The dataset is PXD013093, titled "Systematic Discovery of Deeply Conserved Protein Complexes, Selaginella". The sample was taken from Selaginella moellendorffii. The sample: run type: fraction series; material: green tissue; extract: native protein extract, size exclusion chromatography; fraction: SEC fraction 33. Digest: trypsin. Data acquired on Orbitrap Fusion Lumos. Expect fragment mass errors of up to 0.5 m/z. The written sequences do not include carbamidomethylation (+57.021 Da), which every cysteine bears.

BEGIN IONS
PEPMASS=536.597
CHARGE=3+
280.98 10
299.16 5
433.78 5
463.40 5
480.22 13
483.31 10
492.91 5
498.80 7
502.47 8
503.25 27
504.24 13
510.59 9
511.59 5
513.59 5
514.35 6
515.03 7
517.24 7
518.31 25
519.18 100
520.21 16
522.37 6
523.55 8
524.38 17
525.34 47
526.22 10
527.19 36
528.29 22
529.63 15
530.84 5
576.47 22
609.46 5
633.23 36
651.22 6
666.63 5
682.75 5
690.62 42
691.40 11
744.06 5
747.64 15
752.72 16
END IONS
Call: NNDLDAVVDATPAHR (99%)
Formula: C66H106N22O25 | Intensity explained: 40% | Observed mass: 1606.769 Da
Interpreted peaks: 480.22 y4; 433.78 y8++; 483.31 y9++; 519.18 y10++; 576.47 y11++; 633.23 y12++; 690.62 y13++; 747.64 y14++; 514.35 b10++